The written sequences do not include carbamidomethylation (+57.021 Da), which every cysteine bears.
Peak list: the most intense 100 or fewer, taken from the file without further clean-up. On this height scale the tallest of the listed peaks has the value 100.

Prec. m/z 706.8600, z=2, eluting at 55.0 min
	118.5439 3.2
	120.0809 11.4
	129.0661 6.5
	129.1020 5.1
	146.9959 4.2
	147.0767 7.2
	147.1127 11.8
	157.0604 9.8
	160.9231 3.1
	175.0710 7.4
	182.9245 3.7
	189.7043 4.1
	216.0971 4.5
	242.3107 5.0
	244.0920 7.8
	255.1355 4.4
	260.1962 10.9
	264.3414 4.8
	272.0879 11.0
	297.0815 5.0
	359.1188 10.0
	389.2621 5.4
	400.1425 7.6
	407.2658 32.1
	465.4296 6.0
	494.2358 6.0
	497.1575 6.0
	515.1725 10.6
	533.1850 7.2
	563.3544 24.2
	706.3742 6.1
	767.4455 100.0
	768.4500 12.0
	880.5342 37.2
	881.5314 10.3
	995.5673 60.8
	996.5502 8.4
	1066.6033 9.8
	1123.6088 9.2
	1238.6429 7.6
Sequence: SSDGADIGFGVFLK
Assignment confidence: confident, 99%
Modified residues: none | Monoisotopic mass: 1411.6983 Da | Precursor mass error: +5.0 ppm | Bond coverage: 10 of 13 | From protein: SEC14-like protein 3 (SEC14L3, Q9UDX4) | Protein's organism: Homo sapiens | Observed mass: 1411.705 Da | Order not fixed by the main ion series: G8-F9, G10-V11
Fragment assignments: 767.4455 = y7 | 995.5673 = y9 | 880.5342 = y8 | 407.2658 = y3 | 563.3544 = y5 | 768.4500 = y7 isotope | 147.1127 = y1 | 120.0809 = immonium F | 272.0879 = b3-18 | 260.1962 = y2 | 515.1725 = b6-18 | 881.5314 = y8 isotope | 359.1188 = int DGAD | 1066.6033 = y10 | 157.0604 = b2-18 | 1123.6088 = y11 | 244.0920 = int DGA | 400.1425 = b5-18 | 1238.6429 = y12 | 175.0710 = b2 | 147.0767 = a2 | 533.1850 = b6 | 129.0661 = int GA | 129.1020 = y1-18

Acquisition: Sample source (organism): Homo sapiens. Peptide fragmentation: HCD.